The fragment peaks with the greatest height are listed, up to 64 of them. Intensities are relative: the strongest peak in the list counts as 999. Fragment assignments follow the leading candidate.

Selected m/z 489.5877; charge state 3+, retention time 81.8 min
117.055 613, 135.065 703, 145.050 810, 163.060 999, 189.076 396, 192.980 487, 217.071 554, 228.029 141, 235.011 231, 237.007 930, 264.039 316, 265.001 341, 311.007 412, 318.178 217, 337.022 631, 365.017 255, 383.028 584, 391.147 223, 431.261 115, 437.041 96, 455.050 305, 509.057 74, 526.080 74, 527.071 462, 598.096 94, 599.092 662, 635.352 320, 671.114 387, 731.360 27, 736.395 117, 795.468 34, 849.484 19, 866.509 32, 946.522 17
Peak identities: y6+ = 635.352; b3+ = 391.147; y3+ = 318.178; y7+ = 736.395; y4+ = 431.261; b6+ = 731.360; y8+ = 849.484
Peptide: MMQINLTGFLNGK - 0.90
Modifications: none | Elemental formula: C64H107N17O18S2 | Mass error: -0.6 ppm | Explained intensity: 9% | Bonds covered: 6 of 12 | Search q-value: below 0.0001 | From protein: Serine/arginine repetitive matrix protein 1 (Srrm1, Q52KI8) | Residues: 84-96 | Order not fixed by the main ion series: M1-Q3, I4-N5, G8-F9, N11-K13

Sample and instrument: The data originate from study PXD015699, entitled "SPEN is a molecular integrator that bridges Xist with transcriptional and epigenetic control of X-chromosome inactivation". Sample: Mus musculus. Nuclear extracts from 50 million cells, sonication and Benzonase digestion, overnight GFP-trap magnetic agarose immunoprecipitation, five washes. Experimental condition: material: nuclear extract; extract: GFP-trap immunoprecipitate. Protein digestion was performed with trypsin. Mass spectrometer: Q Exactive HF-X. Fragmentation method: HCD.